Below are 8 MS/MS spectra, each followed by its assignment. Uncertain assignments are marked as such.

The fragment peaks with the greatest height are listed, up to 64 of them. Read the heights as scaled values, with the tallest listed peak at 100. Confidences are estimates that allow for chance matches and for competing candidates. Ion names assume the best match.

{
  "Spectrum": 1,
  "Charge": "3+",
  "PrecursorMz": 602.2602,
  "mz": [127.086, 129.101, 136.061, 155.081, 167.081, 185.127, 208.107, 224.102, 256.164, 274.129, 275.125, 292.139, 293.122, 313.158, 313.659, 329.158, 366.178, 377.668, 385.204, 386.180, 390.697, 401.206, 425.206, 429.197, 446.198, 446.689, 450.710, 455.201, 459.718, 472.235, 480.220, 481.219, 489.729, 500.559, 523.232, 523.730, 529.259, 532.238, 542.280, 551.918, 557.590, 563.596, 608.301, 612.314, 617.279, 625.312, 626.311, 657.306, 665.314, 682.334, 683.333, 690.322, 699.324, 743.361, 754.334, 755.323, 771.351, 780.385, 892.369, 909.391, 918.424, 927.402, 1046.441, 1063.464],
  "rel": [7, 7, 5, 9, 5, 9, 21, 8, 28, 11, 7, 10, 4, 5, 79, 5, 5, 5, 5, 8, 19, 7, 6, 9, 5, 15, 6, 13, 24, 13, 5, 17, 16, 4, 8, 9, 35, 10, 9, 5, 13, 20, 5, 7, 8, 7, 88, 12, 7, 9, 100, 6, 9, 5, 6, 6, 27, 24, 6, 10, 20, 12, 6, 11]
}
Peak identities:
127.086  a2
155.081  b2
185.127  y1
256.164  y2
274.129  b3-H2O
275.125  HH internal
292.139  b3
313.659  y6 2+
329.158  b6 2+
366.178  HLD internal
377.668  b7-NH3 2+
385.204  y3
386.180  b7 2+
390.697  y8 2+
401.206  a4
425.206  y9-H3PO4 2+
429.197  b4
472.235  y4
480.220  HLDN internal
529.259  y5
542.280  b5
608.301  y6-H2O
626.311  y6
657.306  b6
683.333  y7
743.361  a7
771.351  b7
780.385  y8
927.402  b9-H3PO4
Top candidate: GPHHLDNSS(+79.97)PGPGSEAR(+10.01) 0.85 or GPHHLDNS(+79.97)SPGPGSEAR(+10.01) 0.15
Positional isomers that this scan does not fully resolve.

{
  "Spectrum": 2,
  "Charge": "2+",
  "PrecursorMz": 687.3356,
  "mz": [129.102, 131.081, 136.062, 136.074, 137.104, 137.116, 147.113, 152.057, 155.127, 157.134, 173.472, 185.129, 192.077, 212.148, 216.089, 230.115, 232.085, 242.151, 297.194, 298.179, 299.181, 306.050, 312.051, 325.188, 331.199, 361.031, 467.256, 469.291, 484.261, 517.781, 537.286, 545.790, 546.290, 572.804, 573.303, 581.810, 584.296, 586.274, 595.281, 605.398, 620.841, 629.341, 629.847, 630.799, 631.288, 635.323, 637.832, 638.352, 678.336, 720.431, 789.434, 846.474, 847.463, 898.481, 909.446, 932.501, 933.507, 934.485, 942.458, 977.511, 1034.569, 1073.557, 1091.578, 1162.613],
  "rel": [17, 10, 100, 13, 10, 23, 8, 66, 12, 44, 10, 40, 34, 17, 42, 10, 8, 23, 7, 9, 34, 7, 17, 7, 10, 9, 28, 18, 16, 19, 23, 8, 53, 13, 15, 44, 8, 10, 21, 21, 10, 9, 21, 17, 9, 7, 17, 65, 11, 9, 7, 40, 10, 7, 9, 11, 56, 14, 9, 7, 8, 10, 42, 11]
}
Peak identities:
137.116  y1-H2O
155.127  y1
157.134  a2
185.129  b2
212.148  y2
230.115  AGT internal
242.151  b3
299.181  y3
325.188  b4-H2O
467.256  y10-H3PO4 2+
469.291  y5
517.781  y11-H3PO4 2+
546.290  y12-H3PO4 2+
581.810  y13-H3PO4 2+
586.274  y12-H2O 2+
595.281  y12 2+
605.398  y6
630.799  y13 2+
638.352  precursor-H3PO4 2+
678.336  precursor-H2O 2+
720.431  y7
789.434  y8-H3PO4
846.474  y9-H3PO4
933.507  y10-H3PO4
977.511  b11-H3PO4
1034.569  y11-H3PO4
1091.578  y12-H3PO4
1162.613  y13-H3PO4
Top candidate: LAGTSGS(+79.97)DK(+8.01)GLSGK(+8.01) 0.95

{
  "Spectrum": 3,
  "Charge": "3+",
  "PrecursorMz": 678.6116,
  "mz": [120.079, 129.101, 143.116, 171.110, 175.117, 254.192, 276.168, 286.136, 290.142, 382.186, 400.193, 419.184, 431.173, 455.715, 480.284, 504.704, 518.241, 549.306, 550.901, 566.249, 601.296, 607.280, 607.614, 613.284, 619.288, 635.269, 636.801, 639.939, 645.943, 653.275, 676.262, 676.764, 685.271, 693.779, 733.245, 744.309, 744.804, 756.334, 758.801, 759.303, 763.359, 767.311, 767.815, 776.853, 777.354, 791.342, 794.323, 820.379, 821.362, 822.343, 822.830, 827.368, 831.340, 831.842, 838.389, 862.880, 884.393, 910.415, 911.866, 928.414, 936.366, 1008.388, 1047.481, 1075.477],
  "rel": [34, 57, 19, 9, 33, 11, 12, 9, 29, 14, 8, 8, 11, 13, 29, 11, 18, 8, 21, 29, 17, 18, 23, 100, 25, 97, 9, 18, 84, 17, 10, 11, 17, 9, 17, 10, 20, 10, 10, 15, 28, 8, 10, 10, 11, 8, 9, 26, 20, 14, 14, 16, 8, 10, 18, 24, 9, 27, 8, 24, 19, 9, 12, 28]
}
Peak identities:
120.079  imm F
143.116  a2
171.110  b2
175.117  y1
276.168  FK internal
286.136  b3
290.142  y2
382.186  y6-H3PO4 2+
419.184  y3
431.173  y6 2+
455.715  y7-H3PO4 2+
504.704  y7 2+
566.249  y4
635.269  y5-H3PO4
645.943  precursor-H3PO4 3+
733.245  y5
756.334  b7-H3PO4
763.359  y6-H3PO4
827.368  b8-H3PO4
911.866  y15-H3PO4 2+
928.414  b9-H3PO4
1075.477  b10-H3PO4
Top candidate: LGDMRNS(+79.97)ATFKS(+79.97)FEDR 0.95 or LGDMRNSAT(+79.97)FKS(+79.97)FEDR 0.05
Positional isomers that this scan does not fully resolve.

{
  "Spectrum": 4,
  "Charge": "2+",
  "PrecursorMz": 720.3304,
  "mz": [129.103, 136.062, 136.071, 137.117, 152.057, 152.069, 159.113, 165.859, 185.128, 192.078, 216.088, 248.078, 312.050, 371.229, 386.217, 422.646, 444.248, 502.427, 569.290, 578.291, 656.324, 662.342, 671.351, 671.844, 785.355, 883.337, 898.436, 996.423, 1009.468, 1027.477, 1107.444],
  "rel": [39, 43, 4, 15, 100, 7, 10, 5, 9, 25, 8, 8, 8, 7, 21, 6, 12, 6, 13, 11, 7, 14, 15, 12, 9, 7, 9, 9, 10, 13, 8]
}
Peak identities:
159.113  a2
371.229  KEI internal
386.217  y3
444.248  b4
578.291  y10-H3PO4 2+
656.324  y6-H3PO4
671.351  precursor-H3PO4 2+
671.844  precursor-H3PO4 2+ M+1
785.355  y7-H3PO4
883.337  y7
898.436  y8-H3PO4
996.423  y8
1027.477  y9-H3PO4
1107.444  y9-H2O
Top candidate: SVKEIENSS(+79.97)PNR 0.80 or SVKEIENS(+79.97)SPNR 0.20
Positional isomers that this scan does not fully resolve.

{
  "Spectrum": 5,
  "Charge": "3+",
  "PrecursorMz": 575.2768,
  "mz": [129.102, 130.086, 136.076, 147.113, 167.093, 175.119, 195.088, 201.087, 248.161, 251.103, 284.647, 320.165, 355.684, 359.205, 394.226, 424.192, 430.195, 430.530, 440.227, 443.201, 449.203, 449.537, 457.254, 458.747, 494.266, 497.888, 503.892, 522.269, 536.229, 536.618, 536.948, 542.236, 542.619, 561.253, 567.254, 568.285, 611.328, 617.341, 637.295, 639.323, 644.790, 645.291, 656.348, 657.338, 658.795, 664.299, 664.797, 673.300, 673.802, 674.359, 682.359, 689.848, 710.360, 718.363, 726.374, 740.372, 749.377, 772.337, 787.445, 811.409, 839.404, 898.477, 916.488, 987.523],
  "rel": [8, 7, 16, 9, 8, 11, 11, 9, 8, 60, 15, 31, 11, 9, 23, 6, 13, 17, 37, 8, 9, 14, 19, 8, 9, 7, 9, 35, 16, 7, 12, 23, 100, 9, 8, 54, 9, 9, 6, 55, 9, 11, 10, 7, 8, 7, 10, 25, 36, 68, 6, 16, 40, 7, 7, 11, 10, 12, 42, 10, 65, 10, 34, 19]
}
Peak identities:
129.102  y1-H2O
130.086  y1-NH3
147.113  y1
201.087  AE internal
248.161  y2
284.647  b5 2+
320.165  b6 2+
355.684  b7 2+
394.226  y8-H3PO4 2+
440.227  b4
458.747  y9-H3PO4 2+
494.266  y10-H3PO4 2+
542.619  precursor-H3PO4 3+
568.285  b5
611.328  a6
617.341  y6-H3PO4
639.323  b6
674.359  y7-H3PO4
682.359  a7
689.848  b14-H3PO4 2+
710.360  b7
740.372  b15-H3PO4 2+
772.337  y7
787.445  y8-H3PO4
811.409  a8
839.404  b8
916.488  y9-H3PO4
987.523  y10-H3PO4
Top candidate: RAPDQAAEIGSRGS(+79.97)TK 0.55 or RAPDQAAEIGS(+79.97)RGSTK 0.40
Positional isomers that this scan does not fully resolve.

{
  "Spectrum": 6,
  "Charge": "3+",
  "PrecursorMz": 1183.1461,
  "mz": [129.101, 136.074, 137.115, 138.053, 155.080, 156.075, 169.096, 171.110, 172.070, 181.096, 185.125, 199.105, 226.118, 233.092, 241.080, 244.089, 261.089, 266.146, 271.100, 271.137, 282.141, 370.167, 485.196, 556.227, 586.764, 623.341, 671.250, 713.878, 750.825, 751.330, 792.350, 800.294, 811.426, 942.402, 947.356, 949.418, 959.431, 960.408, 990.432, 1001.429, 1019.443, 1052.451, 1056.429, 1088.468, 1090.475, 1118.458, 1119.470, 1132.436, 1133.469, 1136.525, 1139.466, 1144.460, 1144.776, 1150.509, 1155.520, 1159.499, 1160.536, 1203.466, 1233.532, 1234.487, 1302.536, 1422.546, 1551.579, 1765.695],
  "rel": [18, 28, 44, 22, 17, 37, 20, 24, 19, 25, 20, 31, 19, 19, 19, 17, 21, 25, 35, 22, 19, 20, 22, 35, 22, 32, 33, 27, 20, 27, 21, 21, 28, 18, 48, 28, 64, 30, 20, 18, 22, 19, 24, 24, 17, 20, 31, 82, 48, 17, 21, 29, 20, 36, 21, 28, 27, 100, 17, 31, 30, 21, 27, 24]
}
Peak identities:
136.074  imm Y
156.075  y1
171.110  VA internal
181.096  PT-H2O internal
199.105  PT internal
233.092  ME-CO internal
261.089  ME internal
271.100  y2
282.141  R(+10.01)D internal
370.167  y3
485.196  y4
556.227  y5
671.250  y6
750.825  y14 2+
751.330  y14 2+ M+1
792.350  y15-H3PO4 2+
800.294  y7
947.356  y8
990.432  b8
1119.470  b9
1132.436  y10
1159.499  b21-H3PO4 2+
1203.466  y11
1234.487  b10
1302.536  y12
1422.546  b12
1551.579  b13
1765.695  b15
Top candidate: TEDSIR(+10.01)DYEDGMEVDTT(+79.97)PTVAGQFEDADVDH 0.85 or TEDSIR(+10.01)DYEDGMEVDT(+79.97)TPTVAGQFEDADVDH 0.15
Positional isomers that this scan does not fully resolve.

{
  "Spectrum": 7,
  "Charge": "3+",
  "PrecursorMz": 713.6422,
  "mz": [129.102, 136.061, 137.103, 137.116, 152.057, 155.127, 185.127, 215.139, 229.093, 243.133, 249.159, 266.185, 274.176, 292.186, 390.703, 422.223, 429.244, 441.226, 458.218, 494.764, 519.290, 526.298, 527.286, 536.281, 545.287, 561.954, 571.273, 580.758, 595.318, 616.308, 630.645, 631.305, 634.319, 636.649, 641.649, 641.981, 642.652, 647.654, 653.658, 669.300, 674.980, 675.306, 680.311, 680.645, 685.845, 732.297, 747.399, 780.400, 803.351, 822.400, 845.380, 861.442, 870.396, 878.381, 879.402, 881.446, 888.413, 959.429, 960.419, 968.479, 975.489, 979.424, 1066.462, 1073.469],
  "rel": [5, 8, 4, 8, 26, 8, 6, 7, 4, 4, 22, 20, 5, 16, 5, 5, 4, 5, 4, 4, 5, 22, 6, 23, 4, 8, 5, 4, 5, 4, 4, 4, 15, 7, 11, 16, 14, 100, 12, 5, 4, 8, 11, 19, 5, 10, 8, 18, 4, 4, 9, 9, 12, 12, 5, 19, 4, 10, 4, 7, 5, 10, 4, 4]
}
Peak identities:
137.116  y1-H2O
155.127  y1
229.093  NN internal
249.159  b2-NH3
266.185  b2
274.176  y2-H2O
292.186  y2
390.703  y7-H3PO4 2+
429.244  y3
441.226  y8-H3PO4 2+
519.290  b5-H3PO4
526.298  y4
580.758  b10 2+
595.318  y5-H3PO4
634.319  b6-H3PO4
732.297  b6
747.399  b7-H3PO4
780.400  y7-H3PO4
803.351  y6-H2O
845.380  b7
861.442  b8-H3PO4
878.381  y7
881.446  y8-H3PO4
959.429  b8
960.419  b8 M+1
968.479  y9-H3PO4
975.489  b9-H3PO4
979.424  y8
1066.462  y9
1073.469  b9
Top candidate: VR(+10.01)PSS(+79.97)DLNNSTGQS(+79.97)PHHK(+8.01) 0.55 or VR(+10.01)PS(+79.97)SDLNNSTGQS(+79.97)PHHK(+8.01) 0.45
Positional isomers that this scan does not fully resolve.

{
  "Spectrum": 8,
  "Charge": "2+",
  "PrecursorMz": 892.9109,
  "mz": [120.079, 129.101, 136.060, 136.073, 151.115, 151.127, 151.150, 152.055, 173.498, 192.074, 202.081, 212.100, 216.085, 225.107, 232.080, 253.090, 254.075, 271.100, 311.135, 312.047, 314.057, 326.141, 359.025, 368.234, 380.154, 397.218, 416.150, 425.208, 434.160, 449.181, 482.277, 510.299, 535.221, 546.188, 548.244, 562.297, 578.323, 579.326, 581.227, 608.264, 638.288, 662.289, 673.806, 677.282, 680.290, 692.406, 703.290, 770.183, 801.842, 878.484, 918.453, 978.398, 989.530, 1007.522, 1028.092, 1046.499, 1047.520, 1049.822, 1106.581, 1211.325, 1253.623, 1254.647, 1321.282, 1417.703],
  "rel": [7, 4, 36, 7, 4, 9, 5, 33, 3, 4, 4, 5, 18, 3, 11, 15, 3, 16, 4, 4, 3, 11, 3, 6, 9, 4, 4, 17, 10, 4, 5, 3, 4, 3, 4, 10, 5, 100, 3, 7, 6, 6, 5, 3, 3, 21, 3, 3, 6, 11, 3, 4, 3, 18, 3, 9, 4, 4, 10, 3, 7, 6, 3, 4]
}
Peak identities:
120.079  imm F
136.073  imm Y
202.081  b2
212.100  PN internal
271.100  b3-H3PO4
311.135  YF internal
326.141  PNN internal
368.234  y3
397.218  WIP internal
425.208  PNNV internal
434.160  b4-H3PO4
482.277  y4
562.297  y5-NH3
579.326  y5
581.227  b5-H3PO4
680.290  b6-H3PO4
692.406  y6
878.484  y7
989.530  y8-H2O
1007.522  y8
1106.581  y9
Top candidate: NSS(+79.97)YFVEWIPNNVK(+8.01) 0.90 or NS(+79.97)SYFVEWIPNNVK(+8.01) 0.10
Positional isomers that this scan does not fully resolve.

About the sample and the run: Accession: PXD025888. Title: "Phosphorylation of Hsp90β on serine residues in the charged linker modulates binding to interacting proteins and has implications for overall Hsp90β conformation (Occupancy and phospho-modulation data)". The sample was taken from Homo sapiens. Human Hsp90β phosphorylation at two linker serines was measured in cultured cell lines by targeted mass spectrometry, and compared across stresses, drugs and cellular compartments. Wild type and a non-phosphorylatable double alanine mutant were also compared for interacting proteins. Mass spectrometer: Orbitrap Fusion.